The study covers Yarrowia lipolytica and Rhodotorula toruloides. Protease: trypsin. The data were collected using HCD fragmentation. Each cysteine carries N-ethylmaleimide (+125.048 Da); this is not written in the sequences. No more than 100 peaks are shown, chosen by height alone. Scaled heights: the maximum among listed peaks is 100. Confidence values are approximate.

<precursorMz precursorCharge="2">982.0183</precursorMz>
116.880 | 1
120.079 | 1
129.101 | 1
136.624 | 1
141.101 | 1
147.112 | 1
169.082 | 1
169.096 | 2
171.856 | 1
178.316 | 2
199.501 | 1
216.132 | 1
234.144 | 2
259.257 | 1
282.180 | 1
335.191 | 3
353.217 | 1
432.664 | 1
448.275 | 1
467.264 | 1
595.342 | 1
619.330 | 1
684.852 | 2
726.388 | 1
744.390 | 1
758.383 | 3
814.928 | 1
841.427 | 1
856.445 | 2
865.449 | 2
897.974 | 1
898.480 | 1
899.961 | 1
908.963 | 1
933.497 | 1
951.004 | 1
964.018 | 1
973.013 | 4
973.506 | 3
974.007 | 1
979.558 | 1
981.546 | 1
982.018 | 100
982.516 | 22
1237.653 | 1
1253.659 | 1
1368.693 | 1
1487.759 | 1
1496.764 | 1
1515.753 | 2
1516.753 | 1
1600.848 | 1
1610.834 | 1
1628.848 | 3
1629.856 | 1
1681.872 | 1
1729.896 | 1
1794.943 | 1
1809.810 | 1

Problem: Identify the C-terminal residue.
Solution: Lysine, written K.

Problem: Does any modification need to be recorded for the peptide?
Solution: No.

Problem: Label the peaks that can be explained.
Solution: 120.079 is imm F, 129.101 is y1-H2O, 141.101 is a2, 147.112 is y1, 169.096 is b2, 216.132 is y2-H2O, 234.144 is y2, 282.180 is b3, 335.191 is y3, 353.217 is b4, 448.275 is y4, 467.264 is b5, 595.342 is y5, 619.330 is b12²⁺, 684.852 is b13²⁺, 726.388 is y6, 758.383 is b14²⁺, 814.928 is b15²⁺, 841.427 is y15²⁺, 856.445 is b16-H2O²⁺, 865.449 is b16²⁺, 897.974 is y16²⁺, 898.480 is y16²⁺ isotope, 899.961 is b17-H2O²⁺, 908.963 is b17²⁺, 933.497 is y17²⁺, 973.013 is prec-H2O²⁺, 973.506 is prec-H2O²⁺ isotope, 974.007 is prec-H2O²⁺ 2nd isotope, 979.558 is b10, 982.018 is prec²⁺, 982.516 is prec²⁺ isotope, 1237.653 is b12, 1253.659 is y10, 1368.693 is b13, 1487.759 is a14, 1496.764 is y13, 1515.753 is b14, 1516.753 is b14 isotope, 1600.848 is a15, 1610.834 is y14, 1628.848 is b15, 1629.856 is b15 isotope, 1681.872 is y15, 1729.896 is b16, 1794.943 is y16

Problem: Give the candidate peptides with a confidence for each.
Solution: PAIANSGVLREEMFITSK
P(correct): 99%

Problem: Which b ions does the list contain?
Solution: b2, b3, b4, b5, b10, b12, b13, b14, b15, b16 and b17.

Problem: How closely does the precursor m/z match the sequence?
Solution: The error is -1.2 ppm relative to the theoretical m/z of 982.0195.